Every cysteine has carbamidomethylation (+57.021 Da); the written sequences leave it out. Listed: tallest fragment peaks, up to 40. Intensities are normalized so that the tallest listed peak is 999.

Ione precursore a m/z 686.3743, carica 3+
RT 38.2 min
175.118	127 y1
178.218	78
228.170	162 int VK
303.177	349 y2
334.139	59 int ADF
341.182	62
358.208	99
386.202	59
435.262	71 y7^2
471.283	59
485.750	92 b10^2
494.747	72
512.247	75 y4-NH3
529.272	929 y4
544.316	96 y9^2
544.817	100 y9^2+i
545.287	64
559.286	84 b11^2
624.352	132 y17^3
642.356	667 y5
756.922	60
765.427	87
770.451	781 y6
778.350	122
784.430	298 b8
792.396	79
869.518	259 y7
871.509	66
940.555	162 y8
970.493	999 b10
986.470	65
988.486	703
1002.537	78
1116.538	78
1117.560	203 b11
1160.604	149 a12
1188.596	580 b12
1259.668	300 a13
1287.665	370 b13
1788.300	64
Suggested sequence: ADGTRVALADFAVKLPEQR (99%)
Precursor error: -2.7 ppm
Intensity explained: 79%
Cleavages seen: 10 of 18
Another precursor seems to contribute: SGLGAPLGCLDSAR (2+), giving 386.202 -> b5, 778.350 -> y7, 988.486 -> y9, 1116.538 -> y11

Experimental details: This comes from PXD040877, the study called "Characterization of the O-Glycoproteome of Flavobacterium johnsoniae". The sample was prepared from Flavobacterium johnsoniae UW101. The sample: strain: UW101; extract: SDS-PAGE gel bands, trypsin digest. Enzyme: trypsin. For these measurements the instrument was Orbitrap Fusion Lumos.